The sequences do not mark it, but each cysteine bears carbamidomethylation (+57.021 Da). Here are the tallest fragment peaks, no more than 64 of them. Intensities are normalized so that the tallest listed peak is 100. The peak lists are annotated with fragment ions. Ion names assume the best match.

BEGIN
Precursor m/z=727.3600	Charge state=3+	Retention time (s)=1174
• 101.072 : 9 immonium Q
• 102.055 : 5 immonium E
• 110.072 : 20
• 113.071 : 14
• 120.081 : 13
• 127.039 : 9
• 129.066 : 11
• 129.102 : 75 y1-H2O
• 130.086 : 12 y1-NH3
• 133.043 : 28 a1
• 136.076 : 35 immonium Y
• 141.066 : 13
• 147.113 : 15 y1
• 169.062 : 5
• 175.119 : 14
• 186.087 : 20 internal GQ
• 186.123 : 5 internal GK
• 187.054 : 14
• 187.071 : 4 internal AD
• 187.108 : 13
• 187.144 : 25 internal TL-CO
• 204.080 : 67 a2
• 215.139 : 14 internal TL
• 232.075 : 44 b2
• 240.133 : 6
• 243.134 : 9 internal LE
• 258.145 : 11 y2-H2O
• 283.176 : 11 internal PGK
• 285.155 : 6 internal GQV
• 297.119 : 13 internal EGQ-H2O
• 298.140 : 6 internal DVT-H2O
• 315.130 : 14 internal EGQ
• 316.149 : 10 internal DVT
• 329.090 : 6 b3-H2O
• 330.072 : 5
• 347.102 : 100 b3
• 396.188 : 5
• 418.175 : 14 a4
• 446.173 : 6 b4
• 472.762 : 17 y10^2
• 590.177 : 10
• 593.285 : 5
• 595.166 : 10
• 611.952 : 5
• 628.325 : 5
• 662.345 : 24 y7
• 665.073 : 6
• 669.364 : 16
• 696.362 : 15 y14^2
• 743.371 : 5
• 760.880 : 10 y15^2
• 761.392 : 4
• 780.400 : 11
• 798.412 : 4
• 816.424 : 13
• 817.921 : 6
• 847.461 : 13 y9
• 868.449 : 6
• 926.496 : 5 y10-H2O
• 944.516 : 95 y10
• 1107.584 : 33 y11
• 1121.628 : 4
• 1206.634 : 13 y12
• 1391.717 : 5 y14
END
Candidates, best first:
#1 CADVTLEGQVYPGKGGGSKEK, probability 99%
Modified residues: only the fixed ones | Precursor error: +0.1 ppm | Cleavages seen: 11 of 20 | Protein: LRP chaperone MESD (MESD, Q14696) | Residues: 180-200 | Protein's organism: Homo sapiens | Precursor neutral mass: 2179.058 Da

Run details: The sample is from Homo sapiens. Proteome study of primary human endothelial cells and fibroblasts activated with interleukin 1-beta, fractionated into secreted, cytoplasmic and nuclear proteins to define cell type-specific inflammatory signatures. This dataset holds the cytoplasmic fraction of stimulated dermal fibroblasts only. The digestion used trypsin. Fragmented using HCD.